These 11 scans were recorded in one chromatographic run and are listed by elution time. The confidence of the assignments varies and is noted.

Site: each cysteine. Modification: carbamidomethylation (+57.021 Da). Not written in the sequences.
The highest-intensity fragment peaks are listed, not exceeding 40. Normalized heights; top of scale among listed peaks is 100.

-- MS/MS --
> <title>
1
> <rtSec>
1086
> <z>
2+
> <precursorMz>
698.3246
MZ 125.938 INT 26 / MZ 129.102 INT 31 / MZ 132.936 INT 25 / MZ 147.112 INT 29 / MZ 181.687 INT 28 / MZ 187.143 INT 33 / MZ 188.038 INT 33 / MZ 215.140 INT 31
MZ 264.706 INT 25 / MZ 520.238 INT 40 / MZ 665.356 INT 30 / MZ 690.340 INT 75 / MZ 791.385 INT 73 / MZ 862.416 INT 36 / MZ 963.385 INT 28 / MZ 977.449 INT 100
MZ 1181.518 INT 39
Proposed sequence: LTGM[Oxidation]DATGINDGSK [secure]
Share of listed intensity explained: 72%
Bonds covered: 7 of 13
From protein: Cholesterol oxidase (ASPBRDRAFT_204420, A0A1L9URA2)
Location: 312-325
Matched peaks: 977.45 -> y10+; 690.34 -> y7+; 791.39 -> y8+; 520.24 -> y5+; 1181.52 -> y12+; 862.42 -> y9+; 187.14 -> a2+; 215.14 -> b2+; 129.10 -> y1-H2O+; 147.11 -> y1+

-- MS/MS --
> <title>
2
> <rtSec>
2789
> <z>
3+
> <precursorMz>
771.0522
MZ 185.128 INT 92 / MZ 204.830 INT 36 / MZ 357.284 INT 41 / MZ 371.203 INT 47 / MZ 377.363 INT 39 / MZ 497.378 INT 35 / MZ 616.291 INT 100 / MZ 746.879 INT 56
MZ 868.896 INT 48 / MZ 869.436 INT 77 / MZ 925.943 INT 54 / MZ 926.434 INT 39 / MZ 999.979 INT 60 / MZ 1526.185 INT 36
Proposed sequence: ALEFLEDHQLRENVPDQEK picked at isotope +1 [uncertain]
Matched peaks: 616.29 -> y5+; 185.13 -> b2+; 746.88 -> y12++; 868.90 -> y14++

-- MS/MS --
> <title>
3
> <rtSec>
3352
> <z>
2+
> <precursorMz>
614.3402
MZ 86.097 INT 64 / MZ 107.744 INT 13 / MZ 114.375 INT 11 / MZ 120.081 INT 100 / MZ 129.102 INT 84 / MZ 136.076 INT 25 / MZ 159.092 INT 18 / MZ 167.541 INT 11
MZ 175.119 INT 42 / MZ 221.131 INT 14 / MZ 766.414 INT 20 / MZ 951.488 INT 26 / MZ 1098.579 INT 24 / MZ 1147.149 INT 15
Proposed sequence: KFGQFPFSLR picked at isotope +1 [probable]
Share of listed intensity explained: 59%
Bonds covered: 4 of 9
From protein: Peptidase M24 domain-containing protein (ASPBRDRAFT_210969, A0A1L9U6A5)
Location: 292-301
Matched peaks: 120.08 -> immonium F; 86.10 -> immonium L/I; 175.12 -> y1+; 951.49 -> y8+; 1098.58 -> y9+; 766.41 -> y6+

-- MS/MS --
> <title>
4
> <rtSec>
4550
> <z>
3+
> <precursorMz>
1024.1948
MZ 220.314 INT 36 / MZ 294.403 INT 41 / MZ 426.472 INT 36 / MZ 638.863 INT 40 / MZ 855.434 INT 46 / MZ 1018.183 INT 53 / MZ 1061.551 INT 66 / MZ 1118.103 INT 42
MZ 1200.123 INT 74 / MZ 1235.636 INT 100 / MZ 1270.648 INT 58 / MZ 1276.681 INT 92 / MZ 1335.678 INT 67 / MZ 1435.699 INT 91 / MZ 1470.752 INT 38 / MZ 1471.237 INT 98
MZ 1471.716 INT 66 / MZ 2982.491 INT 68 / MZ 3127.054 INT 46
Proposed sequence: KAEAEAAYIALLDRNPENSLYYDALVR picked at isotope +2 [uncertain]
Matched peaks: 1061.55 -> y18++; 1270.65 -> y22++; 855.43 -> y14++; 1118.10 -> y19++; 1470.75 -> y26++

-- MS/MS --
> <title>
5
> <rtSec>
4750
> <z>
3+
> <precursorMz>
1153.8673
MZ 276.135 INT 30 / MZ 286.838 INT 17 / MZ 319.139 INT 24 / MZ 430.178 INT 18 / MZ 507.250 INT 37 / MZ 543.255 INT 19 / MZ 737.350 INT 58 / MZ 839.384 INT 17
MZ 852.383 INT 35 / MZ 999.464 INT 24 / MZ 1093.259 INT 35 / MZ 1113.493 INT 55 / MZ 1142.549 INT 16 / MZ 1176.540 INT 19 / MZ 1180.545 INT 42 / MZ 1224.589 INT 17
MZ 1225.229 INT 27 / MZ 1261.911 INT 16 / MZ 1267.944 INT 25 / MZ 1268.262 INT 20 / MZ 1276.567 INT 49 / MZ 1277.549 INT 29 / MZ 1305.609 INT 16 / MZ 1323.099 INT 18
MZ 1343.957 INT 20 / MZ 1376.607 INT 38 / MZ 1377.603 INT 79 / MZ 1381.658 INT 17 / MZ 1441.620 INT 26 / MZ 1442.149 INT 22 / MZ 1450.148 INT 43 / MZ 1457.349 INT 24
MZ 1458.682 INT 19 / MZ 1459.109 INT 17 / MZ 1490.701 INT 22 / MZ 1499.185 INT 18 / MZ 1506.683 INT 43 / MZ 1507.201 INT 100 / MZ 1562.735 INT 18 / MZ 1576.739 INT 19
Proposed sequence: GNFQLFNYDSRQPDTANLTYNFDMVSTSGR picked at isotope +1 [probable]
Share of listed intensity explained: 52%
Bonds covered: 13 of 29
From protein: Cholesterol oxidase (ASPBRDRAFT_204420, A0A1L9URA2)
Location: 795-824
Matched peaks: 1377.60 -> y12+; 737.35 -> y7+; 1113.49 -> y10+; 1276.57 -> y11+; 1506.68 -> y26++; 1450.15 -> y25++; 1180.55 -> y21++; 1376.61 -> y24++; 507.25 -> y5+; 852.38 -> y8+; 276.14 -> int FQ; 1441.62 -> y25-NH3++; 319.14 -> b3+; 999.46 -> y9+; 1490.70 -> y13+; 543.26 -> b5-NH3+

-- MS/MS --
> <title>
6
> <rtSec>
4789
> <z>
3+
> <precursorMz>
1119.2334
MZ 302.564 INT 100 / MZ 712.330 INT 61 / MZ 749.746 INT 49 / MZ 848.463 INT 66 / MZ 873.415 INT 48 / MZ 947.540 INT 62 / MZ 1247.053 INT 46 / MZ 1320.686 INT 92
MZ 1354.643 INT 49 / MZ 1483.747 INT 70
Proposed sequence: ALALEM[Oxidation]WKYYQSSGQVYSSQAVSLAESLTK picked at isotope +1 [uncertain] or ALALEMW[Oxidation]KYYQSSGQVYSSQAVSLAESLTK picked at isotope +1 [outside chance]
Matched peaks for the leading candidate: 1320.69 -> y13+; 1483.75 -> y14+; 848.46 -> y8+; 947.54 -> y9+

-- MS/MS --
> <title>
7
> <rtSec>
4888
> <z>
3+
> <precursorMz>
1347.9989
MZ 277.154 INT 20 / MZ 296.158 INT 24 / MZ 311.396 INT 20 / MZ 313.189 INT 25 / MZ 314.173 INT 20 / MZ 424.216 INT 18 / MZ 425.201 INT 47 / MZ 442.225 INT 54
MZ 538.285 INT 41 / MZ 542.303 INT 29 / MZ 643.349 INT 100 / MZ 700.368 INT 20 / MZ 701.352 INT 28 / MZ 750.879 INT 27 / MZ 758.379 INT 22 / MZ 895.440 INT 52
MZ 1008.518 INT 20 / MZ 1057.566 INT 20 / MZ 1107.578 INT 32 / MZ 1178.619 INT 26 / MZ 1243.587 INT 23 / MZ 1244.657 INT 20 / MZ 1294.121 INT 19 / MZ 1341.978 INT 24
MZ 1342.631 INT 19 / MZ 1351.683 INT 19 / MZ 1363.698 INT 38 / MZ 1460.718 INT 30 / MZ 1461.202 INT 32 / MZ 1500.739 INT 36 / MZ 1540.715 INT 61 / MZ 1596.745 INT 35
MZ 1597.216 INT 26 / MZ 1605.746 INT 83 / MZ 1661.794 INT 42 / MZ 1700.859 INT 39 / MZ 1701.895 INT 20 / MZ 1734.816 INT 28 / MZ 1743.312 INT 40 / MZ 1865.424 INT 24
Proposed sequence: QLAEIYLECGYNTEGWALIDSLHQQVIHDTPAAQR picked at isotope +2 [probable]
Share of listed intensity explained: 72%
Bonds covered: 16 of 34
From protein: Nephrocystin 3-like N-terminal domain-containing protein (ASPBRDRAFT_162737, A0A1L9U5M6)
Location: 1518-1552
Matched peaks: 643.35 -> y6+; 1540.72 -> y27++; 442.23 -> b4+; 895.44 -> y8+; 425.20 -> b4-NH3+; 1661.79 -> y29++; 538.29 -> b5-NH3+; 1743.31 -> y30++; 1700.86 -> y15+; 1363.70 -> y12+; 1500.74 -> y13+; 1596.75 -> y28-NH3++; 1107.58 -> y10+; 1460.72 -> y26++; 542.30 -> y5+; 701.35 -> b6-NH3+; 1734.82 -> y30-NH3++; 750.88 -> y13++; 1178.62 -> y21++; 313.19 -> b3+; 296.16 -> b3-NH3+; 758.38 -> y7+; 1008.52 -> y9+; 700.37 -> b6-H2O+; 277.15 -> int IY; 424.22 -> b4-H2O+

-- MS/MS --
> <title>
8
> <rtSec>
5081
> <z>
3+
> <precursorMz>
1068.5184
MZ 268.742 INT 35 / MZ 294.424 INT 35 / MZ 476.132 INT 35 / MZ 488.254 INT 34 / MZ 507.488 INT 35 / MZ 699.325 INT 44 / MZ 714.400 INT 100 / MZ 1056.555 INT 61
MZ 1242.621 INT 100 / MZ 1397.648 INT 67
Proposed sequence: MGFFSTDRVINEYAESIWNVEPLEVEK picked at isotope +1 [uncertain]
Matched peaks: 714.40 -> y6+; 1242.62 -> y10+; 1397.65 -> b12+; 1056.56 -> y9+; 699.33 -> b12++

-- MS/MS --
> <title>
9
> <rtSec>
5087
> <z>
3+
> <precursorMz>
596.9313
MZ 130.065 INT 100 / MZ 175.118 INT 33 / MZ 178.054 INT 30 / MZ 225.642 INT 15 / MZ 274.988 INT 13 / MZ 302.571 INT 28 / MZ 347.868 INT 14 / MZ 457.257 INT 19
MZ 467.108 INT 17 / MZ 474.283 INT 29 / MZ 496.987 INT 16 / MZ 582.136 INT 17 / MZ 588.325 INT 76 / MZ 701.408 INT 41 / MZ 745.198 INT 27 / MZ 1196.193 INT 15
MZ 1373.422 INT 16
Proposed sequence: INDADYETLLNWIR with an iron(III) ion in place of three protons (+52.911 Da); the site is not settled [probable]
From protein: Nephrocystin 3-like N-terminal domain-containing protein (ASPBRDRAFT_211648, A0A1L9U3L0)
Location: 81-94
Matched peaks: 588.33 -> y4+; 701.41 -> y5+; 175.12 -> y1+; 474.28 -> y3+; 745.20 -> b6+; 457.26 -> y3-NH3+; 582.14 -> b5+; 467.11 -> b4+

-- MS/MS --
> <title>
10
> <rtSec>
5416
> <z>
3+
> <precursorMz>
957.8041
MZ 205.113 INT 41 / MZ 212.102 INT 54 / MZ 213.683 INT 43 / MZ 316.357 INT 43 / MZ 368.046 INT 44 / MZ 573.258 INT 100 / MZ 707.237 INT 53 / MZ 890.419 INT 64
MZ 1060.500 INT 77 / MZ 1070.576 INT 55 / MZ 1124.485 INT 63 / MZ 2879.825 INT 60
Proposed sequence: TVEGSEQFFPADLVLLSM[Oxidation]GFLGPEDR picked at isotope +1 [uncertain]
Matched peaks: 573.26 -> y5+; 1060.50 -> y10-CH4SO+; 1124.49 -> y10+

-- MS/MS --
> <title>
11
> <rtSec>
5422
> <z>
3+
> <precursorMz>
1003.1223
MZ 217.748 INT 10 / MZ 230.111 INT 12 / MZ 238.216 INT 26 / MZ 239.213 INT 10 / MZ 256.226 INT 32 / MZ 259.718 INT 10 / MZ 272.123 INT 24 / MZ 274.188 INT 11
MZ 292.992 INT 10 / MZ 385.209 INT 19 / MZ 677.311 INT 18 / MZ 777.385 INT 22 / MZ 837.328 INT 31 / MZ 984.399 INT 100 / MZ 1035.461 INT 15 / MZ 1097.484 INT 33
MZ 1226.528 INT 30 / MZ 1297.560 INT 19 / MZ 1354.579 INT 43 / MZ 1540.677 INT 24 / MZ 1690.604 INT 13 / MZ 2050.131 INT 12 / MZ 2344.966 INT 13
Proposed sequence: STTLVNYLSDAWNWGAEIFCNCEVR picked at isotope +2 [uncertain] or STTLVN[Deamidated]YLSDAWNWGAEIFCNCEVR picked at isotope +1 [outside chance] or STTLVNYLSDAWN[Deamidated]WGAEIFCNCEVR picked at isotope +1 [outside chance]
From protein: Cholesterol oxidase (ASPBRDRAFT_204420, A0A1L9URA2)
Location: 326-350
Matched peaks for the leading candidate: 984.40 -> y7+; 1354.58 -> y11+; 1097.48 -> y8+; 837.33 -> y6+; 1226.53 -> y9+; 272.12 -> b3-H2O+; 1540.68 -> y12+; 1297.56 -> y10+; 385.21 -> b4-H2O+; 677.31 -> y5+; 274.19 -> y2+

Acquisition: Derived from Aspergillus brasiliensis CBS 101740. Experimental condition: strain: CBS 101740; material: conidia; treatment: untreated control; dose: 0 J/cm2. Proteins were subjected to digestion with trypsin. Tandem mass spectra were obtained on Q Exactive HF.